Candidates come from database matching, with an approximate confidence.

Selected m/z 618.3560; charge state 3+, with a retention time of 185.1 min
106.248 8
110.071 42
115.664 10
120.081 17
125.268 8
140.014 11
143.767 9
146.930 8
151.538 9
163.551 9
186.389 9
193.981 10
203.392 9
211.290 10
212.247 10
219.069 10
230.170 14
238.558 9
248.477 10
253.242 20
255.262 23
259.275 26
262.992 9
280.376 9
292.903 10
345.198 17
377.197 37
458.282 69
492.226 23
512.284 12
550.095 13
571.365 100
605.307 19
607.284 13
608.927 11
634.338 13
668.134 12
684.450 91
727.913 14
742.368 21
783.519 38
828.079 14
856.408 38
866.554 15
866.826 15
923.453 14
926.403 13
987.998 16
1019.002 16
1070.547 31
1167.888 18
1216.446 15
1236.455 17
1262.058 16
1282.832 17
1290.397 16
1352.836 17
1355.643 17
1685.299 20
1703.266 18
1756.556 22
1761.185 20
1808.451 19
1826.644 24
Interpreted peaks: 377.20 y3, 492.23 y4, 605.31 y5, 742.37 y6, 856.41 y7, 1070.55 y9, 345.20 b1, 458.28 b2, 571.37 b3, 684.45 b4, 783.52 b5, 866.55 b6-H2O, 110.07 imm H, 230.17 cleaved tag
Candidates, best first:
1) (+229.16)-DIILVTLNHLDAMR 0.99
Modifications: a TMT 6/10/11-plex tag on the N-terminus
Formula: C79[13C]4H142N21[15N]O23S
Mass error: +1.0 ppm
Matched intensity: 44%
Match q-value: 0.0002
Source protein: Protein OSCP1 (MGAL_10B016273, A0A8B6ETI3)
Taxon: Mytilus galloprovincialis
Order taken from the database: T6-L7, A12-R14

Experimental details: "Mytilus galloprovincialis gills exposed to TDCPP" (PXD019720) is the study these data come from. The sample was prepared from Mytilus galloprovincialis. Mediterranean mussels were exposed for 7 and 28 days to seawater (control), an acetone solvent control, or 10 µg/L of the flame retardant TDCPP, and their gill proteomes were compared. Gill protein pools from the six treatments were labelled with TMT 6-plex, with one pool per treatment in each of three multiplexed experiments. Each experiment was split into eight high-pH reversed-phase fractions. The sample: run type: fraction series; material: gills; mixed conditions: control, solvent control (acetone) and TDCPP 10 µg/L at 7 and 28 days; extract: high pH reversed-phase peptide fraction; fraction: fraction 7. Digestion: trypsin. MS instrument: LTQ Orbitrap Elite.